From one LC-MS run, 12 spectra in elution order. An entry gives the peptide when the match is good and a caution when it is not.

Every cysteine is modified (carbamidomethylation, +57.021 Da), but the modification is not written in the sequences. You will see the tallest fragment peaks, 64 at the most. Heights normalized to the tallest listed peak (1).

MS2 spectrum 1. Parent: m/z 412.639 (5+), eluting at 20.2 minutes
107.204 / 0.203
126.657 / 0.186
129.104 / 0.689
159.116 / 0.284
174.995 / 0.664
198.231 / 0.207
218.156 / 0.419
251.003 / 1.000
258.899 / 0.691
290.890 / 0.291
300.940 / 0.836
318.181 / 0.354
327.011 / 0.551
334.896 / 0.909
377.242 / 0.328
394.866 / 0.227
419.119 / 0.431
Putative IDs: unassigned

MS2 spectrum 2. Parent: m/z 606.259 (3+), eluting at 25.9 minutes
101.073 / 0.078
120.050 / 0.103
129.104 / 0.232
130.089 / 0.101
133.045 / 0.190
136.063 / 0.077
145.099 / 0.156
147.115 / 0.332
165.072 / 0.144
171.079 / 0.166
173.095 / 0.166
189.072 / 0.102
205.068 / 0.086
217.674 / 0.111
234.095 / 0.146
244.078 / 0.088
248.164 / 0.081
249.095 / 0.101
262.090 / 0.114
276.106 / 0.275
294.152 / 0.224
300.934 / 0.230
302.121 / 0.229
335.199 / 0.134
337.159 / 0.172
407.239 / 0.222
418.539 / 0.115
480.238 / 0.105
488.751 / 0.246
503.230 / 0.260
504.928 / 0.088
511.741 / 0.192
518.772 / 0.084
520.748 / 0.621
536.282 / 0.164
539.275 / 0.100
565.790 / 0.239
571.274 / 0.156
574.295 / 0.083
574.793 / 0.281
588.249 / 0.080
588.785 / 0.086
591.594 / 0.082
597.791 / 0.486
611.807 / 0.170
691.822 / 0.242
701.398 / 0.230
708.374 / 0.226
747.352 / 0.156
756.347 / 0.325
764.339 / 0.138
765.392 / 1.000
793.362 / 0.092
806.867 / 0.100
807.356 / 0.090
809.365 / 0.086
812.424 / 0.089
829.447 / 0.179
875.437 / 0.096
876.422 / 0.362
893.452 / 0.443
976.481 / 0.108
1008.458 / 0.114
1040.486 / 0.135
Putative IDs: no reliable match

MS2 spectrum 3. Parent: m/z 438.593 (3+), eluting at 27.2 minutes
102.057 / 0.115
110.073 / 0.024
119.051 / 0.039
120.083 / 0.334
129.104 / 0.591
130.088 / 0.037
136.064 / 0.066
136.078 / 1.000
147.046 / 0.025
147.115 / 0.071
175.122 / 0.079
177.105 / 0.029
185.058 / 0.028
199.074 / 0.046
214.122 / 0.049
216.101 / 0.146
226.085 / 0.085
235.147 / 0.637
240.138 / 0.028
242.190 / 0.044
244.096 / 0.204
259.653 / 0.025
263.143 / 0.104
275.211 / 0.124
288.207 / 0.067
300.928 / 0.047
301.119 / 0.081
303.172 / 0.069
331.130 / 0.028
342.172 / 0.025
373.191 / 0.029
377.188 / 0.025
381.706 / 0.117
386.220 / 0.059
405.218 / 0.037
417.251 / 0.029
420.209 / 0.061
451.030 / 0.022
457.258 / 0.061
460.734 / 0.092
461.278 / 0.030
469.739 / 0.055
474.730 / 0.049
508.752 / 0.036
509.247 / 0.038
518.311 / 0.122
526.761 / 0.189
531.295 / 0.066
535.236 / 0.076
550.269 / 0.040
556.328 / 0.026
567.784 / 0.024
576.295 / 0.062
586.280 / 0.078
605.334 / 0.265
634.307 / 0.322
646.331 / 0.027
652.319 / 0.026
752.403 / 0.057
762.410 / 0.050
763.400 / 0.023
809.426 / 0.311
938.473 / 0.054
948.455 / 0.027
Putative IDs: no reliable match

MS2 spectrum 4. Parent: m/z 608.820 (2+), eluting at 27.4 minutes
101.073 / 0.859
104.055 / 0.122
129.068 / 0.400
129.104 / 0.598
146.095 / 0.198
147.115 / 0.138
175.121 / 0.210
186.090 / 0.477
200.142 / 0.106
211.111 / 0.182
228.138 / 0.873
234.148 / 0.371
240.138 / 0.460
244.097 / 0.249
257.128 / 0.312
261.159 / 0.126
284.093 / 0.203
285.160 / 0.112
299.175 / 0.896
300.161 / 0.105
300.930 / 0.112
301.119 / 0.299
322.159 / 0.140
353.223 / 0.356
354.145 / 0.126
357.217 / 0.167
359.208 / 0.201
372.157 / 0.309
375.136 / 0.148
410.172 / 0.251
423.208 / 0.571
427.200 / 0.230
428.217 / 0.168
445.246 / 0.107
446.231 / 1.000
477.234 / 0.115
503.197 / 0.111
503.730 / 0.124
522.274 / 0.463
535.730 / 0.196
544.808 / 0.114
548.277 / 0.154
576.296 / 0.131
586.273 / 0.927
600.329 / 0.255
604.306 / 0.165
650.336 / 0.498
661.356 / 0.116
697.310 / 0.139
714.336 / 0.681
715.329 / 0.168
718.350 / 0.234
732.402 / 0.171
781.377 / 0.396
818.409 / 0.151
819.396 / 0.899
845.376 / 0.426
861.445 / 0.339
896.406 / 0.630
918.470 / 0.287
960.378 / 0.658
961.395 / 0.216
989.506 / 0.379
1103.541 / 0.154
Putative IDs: unknown

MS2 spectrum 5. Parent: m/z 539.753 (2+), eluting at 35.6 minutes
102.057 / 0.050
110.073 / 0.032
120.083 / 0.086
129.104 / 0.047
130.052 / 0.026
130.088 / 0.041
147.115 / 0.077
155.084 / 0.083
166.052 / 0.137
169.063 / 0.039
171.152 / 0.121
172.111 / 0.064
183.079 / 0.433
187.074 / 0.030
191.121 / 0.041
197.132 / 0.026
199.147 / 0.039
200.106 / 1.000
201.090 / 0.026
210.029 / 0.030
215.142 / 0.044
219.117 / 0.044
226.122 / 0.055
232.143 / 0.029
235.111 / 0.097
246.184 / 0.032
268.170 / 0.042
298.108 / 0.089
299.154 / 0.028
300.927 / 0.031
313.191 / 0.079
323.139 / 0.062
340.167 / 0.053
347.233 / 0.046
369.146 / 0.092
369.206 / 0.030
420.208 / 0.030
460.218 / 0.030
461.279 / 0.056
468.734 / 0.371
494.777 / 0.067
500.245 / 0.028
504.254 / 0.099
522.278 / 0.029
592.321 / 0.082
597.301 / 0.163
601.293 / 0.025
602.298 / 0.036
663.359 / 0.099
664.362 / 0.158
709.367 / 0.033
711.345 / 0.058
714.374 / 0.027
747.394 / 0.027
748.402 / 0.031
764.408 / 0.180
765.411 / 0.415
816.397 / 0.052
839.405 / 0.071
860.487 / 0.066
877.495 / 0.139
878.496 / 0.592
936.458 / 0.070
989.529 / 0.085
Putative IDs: {"TADGAGWESGK": "25%"}
Identified fragments:
- b2-H2O+, 155.084
- y1+, 147.115
- y1-NH3+, 130.088
- y4+, 420.208

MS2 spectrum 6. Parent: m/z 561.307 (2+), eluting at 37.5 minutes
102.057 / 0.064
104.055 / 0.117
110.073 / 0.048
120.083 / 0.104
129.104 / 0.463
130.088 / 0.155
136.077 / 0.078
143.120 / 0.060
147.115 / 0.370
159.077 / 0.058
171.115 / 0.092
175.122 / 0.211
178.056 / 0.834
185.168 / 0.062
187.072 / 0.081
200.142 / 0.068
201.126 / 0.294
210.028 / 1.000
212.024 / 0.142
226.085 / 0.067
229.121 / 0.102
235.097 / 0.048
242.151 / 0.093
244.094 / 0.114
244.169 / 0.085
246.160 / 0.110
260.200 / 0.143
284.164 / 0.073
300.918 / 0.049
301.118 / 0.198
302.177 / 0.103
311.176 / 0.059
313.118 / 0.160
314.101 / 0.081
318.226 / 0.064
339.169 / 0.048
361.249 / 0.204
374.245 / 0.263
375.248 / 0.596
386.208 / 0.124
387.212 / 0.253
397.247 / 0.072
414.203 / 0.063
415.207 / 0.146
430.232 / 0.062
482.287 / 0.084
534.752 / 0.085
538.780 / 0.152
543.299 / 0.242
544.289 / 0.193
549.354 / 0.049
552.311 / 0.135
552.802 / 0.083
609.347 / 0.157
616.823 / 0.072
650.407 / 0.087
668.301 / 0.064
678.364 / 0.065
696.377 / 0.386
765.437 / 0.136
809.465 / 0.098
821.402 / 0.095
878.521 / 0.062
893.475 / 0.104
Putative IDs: {"ENLDTFVKR": "80%"}
Identified fragments:
- y1+, 175.122
- y6+, 765.437
- b2+, 244.094
- imm(F), 120.083
- y5+, 650.407
- b2-H2O+, 226.085
- a1+, 102.057
- y7+, 878.521
- y4+, 549.354
- b3-H2O+, 339.169

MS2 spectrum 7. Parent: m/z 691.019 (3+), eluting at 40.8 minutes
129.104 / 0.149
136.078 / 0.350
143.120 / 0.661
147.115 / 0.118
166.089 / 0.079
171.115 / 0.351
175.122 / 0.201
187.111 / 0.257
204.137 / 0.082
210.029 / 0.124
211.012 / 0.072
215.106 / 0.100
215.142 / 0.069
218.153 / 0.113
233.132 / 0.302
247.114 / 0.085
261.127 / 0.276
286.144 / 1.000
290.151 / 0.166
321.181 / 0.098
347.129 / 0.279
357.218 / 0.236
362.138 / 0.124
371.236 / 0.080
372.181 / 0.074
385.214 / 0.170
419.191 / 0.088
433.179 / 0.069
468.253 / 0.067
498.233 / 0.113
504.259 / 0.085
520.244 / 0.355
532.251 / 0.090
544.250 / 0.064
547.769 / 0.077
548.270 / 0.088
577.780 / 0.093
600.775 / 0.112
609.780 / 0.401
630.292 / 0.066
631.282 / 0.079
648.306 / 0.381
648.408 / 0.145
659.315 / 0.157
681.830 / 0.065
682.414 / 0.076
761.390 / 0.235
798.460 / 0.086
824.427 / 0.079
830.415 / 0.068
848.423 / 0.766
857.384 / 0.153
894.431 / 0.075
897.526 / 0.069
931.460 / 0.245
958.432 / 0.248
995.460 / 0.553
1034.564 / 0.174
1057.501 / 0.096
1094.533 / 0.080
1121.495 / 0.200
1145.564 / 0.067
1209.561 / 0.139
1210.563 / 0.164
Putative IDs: unidentified

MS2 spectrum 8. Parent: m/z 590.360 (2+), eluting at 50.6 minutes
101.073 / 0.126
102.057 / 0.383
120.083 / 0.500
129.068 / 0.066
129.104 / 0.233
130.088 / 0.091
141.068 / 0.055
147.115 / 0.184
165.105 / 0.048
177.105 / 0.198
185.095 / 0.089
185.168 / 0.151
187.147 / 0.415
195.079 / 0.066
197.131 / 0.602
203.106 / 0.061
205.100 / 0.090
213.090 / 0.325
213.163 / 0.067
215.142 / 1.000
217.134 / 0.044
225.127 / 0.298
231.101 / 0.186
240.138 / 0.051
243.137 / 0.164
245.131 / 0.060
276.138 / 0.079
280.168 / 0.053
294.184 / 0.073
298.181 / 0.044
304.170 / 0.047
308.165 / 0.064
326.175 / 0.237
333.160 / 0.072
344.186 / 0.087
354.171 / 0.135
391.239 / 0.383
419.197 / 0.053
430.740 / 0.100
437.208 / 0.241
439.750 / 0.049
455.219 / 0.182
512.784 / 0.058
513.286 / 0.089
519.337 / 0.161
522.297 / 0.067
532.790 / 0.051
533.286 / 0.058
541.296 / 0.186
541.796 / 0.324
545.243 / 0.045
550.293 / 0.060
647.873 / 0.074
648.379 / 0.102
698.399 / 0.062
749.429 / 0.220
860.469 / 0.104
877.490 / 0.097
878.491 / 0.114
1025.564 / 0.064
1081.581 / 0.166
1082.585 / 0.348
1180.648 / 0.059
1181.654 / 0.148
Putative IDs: unknown

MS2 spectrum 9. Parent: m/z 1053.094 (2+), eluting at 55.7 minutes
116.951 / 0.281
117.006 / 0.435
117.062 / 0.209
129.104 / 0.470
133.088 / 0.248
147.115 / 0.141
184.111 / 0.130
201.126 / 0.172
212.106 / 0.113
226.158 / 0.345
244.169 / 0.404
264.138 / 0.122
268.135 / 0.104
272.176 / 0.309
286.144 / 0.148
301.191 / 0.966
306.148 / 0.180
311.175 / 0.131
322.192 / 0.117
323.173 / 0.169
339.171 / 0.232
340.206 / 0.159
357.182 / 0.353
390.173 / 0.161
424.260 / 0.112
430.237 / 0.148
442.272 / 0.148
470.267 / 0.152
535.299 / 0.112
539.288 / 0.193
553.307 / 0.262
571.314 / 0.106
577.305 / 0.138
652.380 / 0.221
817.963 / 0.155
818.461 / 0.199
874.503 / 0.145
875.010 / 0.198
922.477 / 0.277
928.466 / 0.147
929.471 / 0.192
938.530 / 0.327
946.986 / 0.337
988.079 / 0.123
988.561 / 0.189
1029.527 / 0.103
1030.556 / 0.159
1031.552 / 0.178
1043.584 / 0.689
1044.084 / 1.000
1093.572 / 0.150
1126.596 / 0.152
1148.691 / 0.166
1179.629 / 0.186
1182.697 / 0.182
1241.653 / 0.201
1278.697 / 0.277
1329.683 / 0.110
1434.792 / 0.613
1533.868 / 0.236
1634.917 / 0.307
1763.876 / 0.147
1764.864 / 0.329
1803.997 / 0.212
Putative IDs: unknown

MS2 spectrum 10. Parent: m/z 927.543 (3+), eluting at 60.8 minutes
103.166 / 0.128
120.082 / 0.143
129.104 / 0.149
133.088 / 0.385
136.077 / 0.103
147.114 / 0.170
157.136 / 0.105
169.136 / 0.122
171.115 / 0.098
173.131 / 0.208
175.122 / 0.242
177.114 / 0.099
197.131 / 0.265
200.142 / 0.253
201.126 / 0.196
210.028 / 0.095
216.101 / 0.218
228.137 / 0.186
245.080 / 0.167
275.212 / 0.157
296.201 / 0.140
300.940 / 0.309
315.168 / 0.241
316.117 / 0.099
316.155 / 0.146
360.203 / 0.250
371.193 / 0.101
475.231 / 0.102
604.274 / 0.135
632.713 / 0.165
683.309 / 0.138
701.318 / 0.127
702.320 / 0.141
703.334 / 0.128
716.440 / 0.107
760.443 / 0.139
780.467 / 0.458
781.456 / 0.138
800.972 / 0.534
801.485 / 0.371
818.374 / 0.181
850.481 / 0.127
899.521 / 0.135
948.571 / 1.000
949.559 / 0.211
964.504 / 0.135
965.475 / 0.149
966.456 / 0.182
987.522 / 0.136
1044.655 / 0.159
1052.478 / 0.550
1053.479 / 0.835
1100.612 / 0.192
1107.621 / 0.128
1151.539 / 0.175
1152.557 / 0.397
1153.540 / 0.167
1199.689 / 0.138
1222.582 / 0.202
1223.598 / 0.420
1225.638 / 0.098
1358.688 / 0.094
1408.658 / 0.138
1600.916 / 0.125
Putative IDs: no confident match

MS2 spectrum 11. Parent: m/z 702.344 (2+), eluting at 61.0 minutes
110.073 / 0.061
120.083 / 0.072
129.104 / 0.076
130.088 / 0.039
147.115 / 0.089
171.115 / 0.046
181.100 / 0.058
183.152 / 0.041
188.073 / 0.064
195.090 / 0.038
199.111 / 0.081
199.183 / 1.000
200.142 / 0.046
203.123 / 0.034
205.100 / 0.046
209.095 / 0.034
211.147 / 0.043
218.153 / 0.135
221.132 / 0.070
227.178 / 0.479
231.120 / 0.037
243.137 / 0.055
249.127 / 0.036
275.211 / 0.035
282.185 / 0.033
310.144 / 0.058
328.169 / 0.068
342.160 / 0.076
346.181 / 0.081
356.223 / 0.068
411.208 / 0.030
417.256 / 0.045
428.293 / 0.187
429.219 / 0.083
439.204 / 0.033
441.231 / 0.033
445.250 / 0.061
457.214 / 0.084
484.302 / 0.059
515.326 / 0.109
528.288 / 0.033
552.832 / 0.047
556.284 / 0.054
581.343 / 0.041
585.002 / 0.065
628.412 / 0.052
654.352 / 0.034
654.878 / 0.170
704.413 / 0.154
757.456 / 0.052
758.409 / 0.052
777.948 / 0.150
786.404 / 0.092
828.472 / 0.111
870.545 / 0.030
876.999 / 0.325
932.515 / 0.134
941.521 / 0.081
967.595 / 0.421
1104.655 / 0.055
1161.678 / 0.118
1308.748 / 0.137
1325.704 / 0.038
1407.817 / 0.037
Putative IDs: no peptide assigned

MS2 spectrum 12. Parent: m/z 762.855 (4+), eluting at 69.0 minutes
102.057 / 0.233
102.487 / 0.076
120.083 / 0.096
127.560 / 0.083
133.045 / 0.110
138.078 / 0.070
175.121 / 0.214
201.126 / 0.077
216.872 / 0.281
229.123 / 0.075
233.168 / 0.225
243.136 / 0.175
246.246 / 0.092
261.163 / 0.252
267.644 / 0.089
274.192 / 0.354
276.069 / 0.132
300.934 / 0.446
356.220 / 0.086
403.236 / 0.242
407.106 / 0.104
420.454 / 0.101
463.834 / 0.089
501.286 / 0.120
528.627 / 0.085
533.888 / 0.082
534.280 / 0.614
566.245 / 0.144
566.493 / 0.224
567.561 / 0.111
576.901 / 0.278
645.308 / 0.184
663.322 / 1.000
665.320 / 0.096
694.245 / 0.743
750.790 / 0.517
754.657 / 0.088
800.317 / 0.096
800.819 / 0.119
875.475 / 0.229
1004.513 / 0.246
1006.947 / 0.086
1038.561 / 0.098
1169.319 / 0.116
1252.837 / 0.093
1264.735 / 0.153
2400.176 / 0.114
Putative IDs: unknown

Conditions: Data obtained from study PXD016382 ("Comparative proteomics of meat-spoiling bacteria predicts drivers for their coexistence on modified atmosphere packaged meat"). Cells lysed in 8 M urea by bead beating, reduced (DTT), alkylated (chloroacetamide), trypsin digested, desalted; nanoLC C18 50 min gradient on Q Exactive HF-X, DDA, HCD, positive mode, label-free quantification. Protease for the digest: trypsin. Instrument: Q Exactive HF-X, HCD.